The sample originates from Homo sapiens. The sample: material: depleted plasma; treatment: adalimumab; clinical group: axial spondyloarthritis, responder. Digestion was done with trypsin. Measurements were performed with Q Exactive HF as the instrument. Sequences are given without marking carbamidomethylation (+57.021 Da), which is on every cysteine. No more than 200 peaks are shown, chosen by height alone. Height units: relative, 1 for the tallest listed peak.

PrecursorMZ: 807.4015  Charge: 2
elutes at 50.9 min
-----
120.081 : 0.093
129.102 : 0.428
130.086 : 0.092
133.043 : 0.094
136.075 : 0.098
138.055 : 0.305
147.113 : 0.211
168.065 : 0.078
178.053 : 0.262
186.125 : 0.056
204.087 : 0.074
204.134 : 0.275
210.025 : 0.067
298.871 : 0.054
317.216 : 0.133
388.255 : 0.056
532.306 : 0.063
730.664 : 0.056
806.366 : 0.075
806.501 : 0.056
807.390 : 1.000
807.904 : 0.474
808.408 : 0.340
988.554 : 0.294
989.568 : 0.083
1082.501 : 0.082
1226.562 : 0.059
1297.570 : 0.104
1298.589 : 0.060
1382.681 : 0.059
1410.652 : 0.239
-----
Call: GRDYVSQFEGSALGK [90%]
PTMs: none
Calculated monoisotopic mass: 1612.7845 Da
Explained intensity: 38%
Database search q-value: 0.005
Peptide ends: one end was not made by the enzyme
Order not fixed by the main ion series: G1-E9, G10-S11
Peak annotations: immonium F = 120.081, y1-H2O = 129.102, y1-NH3 = 130.086, immonium Y = 136.075, y1 = 147.113, y2-H2O = 186.125, y2 = 204.134, y3 = 317.216, y4 = 388.255, y6 = 532.306, b9 = 1082.501, b11 = 1226.562, b12 = 1297.570, y13-H2O = 1382.681, b13 = 1410.652